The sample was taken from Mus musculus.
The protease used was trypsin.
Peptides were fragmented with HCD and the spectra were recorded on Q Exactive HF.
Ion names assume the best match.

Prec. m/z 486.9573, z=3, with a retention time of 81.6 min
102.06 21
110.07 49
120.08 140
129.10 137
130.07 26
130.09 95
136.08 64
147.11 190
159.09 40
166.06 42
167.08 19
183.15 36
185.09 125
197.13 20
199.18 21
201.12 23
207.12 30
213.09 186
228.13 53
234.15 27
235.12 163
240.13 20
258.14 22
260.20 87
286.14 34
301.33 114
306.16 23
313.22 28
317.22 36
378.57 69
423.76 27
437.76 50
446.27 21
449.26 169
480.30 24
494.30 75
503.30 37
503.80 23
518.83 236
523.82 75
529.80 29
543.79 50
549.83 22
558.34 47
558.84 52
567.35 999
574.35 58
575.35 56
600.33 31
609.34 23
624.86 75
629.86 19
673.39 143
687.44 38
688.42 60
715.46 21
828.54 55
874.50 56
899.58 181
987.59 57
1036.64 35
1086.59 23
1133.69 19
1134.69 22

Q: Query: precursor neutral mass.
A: 1457.850 Da, from (m/z − 1.00728) × 3.

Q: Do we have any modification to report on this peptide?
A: No.

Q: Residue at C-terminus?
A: It is lysine (K).

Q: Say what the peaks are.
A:
147.11 y1 +K
260.20 y2 +L
446.27 y3 +W
715.46 y5 +RL
828.54 y6 +L
899.58 y7 +A
1036.64 y8 +H
518.83 y8++
1133.69 y9 +P
567.35 y9++
378.57 y9+++
624.86 y10++ +D
673.39 y11++ +P
449.26 y11+++
600.33 b10++
129.10 y1-H2O
130.09 y1-NH3
558.84 y9-NH3++
183.15 a2
185.09 PD-CO internal
207.12 PH-CO internal
213.09 PD internal
235.12 PH internal
306.16 PHA internal
110.07 Imm-H
159.09 Imm-W
1134.69 y9 M+1

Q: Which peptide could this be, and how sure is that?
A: IPDPHALRLWLK (prob. 99%)